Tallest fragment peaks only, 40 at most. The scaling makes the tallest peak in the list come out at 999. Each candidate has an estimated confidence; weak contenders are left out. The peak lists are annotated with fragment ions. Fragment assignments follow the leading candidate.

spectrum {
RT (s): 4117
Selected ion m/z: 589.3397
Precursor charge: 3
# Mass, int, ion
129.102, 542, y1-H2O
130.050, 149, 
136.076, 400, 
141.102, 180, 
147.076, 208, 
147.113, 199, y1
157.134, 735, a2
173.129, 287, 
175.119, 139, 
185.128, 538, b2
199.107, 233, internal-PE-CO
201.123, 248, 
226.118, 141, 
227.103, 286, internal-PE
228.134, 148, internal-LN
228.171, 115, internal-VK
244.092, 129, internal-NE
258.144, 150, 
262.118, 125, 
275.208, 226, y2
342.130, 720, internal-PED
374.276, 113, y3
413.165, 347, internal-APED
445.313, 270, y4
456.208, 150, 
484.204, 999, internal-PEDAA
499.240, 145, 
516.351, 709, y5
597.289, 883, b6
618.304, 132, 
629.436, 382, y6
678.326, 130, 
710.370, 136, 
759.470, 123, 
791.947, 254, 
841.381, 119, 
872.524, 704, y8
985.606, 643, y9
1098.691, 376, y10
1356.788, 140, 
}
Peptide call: IAPEDAAILNELAAVKK (almost certain)
Matched intensity: 73%
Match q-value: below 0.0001
Neutral mass: 1764.997 Da
Residues the ladder does not order: I1-A2, P3-A6, N10-E11

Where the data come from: The sample material stems from Sordaria macrospora. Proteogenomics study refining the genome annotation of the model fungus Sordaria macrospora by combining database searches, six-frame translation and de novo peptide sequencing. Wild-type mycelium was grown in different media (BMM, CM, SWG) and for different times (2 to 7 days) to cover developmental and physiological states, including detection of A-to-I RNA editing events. Sample conditions: strain: R19027 (wild type); genotype: wild type; genome: PRJNA391581; material: mycelium; time: 7 days; medium: BMM liquid medium; method: trypsin digestion, pH 8. The protease here was trypsin.